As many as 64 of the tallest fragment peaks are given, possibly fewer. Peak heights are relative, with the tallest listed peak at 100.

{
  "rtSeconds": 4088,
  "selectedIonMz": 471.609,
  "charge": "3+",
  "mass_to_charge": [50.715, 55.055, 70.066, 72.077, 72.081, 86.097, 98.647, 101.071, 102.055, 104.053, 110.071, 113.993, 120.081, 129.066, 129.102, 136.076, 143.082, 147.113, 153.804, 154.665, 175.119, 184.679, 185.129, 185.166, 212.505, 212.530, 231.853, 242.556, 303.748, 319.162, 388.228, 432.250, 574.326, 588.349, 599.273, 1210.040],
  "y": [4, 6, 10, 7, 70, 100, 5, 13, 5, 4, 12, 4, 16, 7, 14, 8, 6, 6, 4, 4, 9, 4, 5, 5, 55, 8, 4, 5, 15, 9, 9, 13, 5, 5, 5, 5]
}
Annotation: 147.113: y1, 319.162: y3, 432.250: y4, 574.326: y6, 129.066: b2, 129.102: y1-H2O, 101.071: a2, 143.082: AA internal, 185.129: LA internal, 72.081: V immonium, 86.097: L/I immonium
Peptide call: GASNILVLAAAIGDK
Confidence in the match: 0.90
Formula: C62H109N17O20 | Theoretical neutral mass: 1411.8035 Da | Bonds covered: 5 of 14 | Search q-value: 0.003 | Precursor neutral mass: 1411.805 Da | Residues the ladder does not order: G1-A2, S3-A9, G13-D14

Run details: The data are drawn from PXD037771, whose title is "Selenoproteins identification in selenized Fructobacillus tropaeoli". The sample was obtained from Fructobacillus tropaeoli. Experimental condition: strain: CRL 2034; material: cell-free extract; medium: MRSf; time: 24 h growth; extract: size-exclusion chromatography selenium peak fraction, trypsin digest. Cleaved with trypsin. Spectra were recorded on Q Exactive HF using HCD fragmentation.